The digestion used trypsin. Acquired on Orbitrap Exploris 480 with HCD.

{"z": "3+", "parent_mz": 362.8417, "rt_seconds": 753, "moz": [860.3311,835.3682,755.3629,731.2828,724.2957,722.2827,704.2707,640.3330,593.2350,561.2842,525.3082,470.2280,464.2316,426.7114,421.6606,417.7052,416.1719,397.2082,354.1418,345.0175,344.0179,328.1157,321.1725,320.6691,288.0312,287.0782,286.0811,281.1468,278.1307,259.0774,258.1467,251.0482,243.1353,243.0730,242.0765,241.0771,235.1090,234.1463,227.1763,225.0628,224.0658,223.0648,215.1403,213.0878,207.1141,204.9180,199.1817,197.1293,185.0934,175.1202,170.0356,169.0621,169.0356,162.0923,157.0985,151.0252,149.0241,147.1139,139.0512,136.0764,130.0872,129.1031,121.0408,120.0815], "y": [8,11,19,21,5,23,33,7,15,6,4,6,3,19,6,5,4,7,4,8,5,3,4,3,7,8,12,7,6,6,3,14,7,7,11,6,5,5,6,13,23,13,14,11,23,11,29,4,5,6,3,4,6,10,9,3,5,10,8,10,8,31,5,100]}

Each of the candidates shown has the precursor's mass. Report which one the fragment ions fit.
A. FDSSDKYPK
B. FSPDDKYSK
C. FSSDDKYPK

B; FSPDDKYSK.

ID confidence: 0.99
Peaks accounted for:
m/z 120.08: F immonium
m/z 129.10: y1-H2O
m/z 207.11: a2
m/z 755.36: y6
m/z 426.71: y7 2+
m/z 835.37: b7-H2O
m/z 136.08: Y immonium
m/z 147.11: y1
m/z 130.09: y1-NH3
m/z 640.33: y5
m/z 397.21: y3
m/z 470.23: y8 2+
m/z 235.11: b2
m/z 234.15: y2
m/z 417.71: y7-H2O 2+
m/z 525.31: y4
m/z 328.12: internal PDD
m/z 320.67: y5 2+